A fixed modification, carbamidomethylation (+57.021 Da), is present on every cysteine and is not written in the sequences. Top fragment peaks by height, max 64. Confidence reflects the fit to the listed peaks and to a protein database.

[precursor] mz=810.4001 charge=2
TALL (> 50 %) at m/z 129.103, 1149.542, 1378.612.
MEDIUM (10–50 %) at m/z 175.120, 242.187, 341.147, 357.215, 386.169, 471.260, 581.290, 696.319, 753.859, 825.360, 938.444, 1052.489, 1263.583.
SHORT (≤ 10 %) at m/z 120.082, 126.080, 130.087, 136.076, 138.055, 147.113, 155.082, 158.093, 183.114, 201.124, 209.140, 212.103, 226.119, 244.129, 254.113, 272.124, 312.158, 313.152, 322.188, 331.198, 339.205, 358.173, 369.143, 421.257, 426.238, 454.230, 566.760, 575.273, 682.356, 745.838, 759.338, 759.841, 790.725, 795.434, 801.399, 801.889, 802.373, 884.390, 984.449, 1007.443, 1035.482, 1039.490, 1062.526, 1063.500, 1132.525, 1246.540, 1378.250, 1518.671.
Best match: IKDNPNIEDCVFR
Est. probability: 99%
Mods: only the fixed ones; Elemental formula: C69H110N20O23S; Precursor error: +5.1 ppm; Intensity explained: 63%; Residues the ladder does not order: none
Annotated peaks: 175.120 is y1, 322.188 is y2, 421.257 is y3, 581.290 is y4, 696.319 is y5, 825.360 is y6, 938.444 is y7, 1052.489 is y8, 1149.542 is y9, 575.273 is y9++, 1263.583 is y10, 1378.612 is y11, 753.859 is y12++, 242.187 is b2, 357.215 is b3, 471.260 is b4, 682.356 is b6, 795.434 is b7, 158.093 is y1-NH3, 1132.525 is y9-NH3, 566.760 is y9-NH3++, 339.205 is b3-H2O, 454.230 is b4-NH3, 801.399 is p-H2O++, 801.889 is p-NH3++, 212.103 is int. NP, 244.129 is int. KD, 358.173 is int. KDN, 120.082 is Imm-F

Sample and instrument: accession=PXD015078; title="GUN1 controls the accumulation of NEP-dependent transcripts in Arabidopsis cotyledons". The sample was sourced from Arabidopsis thaliana. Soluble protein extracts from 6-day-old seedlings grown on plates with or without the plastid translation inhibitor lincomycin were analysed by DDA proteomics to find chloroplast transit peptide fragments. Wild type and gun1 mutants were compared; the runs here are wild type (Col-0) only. Experimental condition: strain: Col-0; genotype: wild type; material: seedlings (cotyledons); treatment: none (no lincomycin); time: 6 days after sowing; extract: soluble protein fraction. Proteolysis was carried out with trypsin. The peptides were measured on Q Exactive.